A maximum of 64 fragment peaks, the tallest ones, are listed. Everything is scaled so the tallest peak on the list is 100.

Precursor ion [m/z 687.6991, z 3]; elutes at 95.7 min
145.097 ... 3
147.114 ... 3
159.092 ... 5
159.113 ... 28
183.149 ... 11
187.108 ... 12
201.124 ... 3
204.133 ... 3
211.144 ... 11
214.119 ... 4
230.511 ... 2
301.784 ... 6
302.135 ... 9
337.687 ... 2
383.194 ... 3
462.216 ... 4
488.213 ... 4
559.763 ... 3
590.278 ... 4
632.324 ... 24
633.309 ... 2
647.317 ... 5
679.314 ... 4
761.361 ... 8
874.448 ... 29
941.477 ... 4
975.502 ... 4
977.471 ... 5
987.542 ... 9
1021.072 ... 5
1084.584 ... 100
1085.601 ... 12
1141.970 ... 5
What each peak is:
  147.114 y1
  204.133 y2
  462.216 y4
  632.324 y6
  761.361 y7
  874.448 y8
  987.542 y9
  1084.584 y10
  187.108 b2
  302.135 b3
  159.113 a2
  183.149 int. PL-CO
  211.144 int. PL
  214.119 int. VN
Best candidate: SVDLYSVNVPLLEGLEEGK
Chance of being right: 99%
Mods: none
Precursor mass error: +3.7 ppm
Backbone bonds with an ion: 10 of 18
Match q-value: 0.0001
Species: Sordaria macrospora
Measured neutral mass: 2060.075 Da

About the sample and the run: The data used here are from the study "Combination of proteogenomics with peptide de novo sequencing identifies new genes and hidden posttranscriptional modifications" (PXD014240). In terms of species, the sample is from Sordaria macrospora. Experimental condition: strain: R19027 (wild type); genotype: wild type; genome: PRJNA391581; material: mycelium; time: 7 days; medium: BMM liquid medium; method: trypsin digestion, pH 8. Enzyme: trypsin.